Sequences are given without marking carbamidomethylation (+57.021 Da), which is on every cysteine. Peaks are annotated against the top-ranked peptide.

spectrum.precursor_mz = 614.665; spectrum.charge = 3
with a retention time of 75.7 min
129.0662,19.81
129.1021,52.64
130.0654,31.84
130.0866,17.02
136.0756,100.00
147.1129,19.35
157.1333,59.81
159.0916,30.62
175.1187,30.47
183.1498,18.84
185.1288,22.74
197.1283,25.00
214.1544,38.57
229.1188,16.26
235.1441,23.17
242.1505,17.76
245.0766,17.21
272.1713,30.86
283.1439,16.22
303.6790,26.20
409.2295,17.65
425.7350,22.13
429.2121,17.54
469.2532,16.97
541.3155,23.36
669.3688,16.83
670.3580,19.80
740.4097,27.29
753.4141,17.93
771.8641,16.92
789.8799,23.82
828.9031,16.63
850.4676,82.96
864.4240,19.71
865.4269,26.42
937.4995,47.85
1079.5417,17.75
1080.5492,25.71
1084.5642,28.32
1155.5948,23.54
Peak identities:
129.1021 y1-H2O
130.0866 y1-NH3
136.0756 imm(Y)
147.1129 y1
214.1544 a2
229.1188 int(VE)
242.1505 b2
425.7350 y7²⁺
429.2121 b4-NH3
469.2532 y8²⁺
541.3155 b5-H2O
669.3688 b6-H2O
670.3580 b6-NH3
740.4097 b7-H2O
753.4141 y6
850.4676 y7
937.4995 y8
1084.5642 y9
1155.5948 y10
Putative peptide: QIFGIQAFSPSYKVEK [90%]
Modifications: none
Calculated mass: 1840.9723 Da
Bonds covered: 7 of 15
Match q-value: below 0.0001
Organism: Streptococcus mutans
Precursor neutral mass: 1840.973 Da

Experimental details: Material from Streptococcus mutans serotype C was analysed. Experimental condition: material: cytoplasmic membrane; medium: Terleckyj defined medium; genotype: wild type. Digestion was done with trypsin. For these measurements the instrument was Q Exactive HF.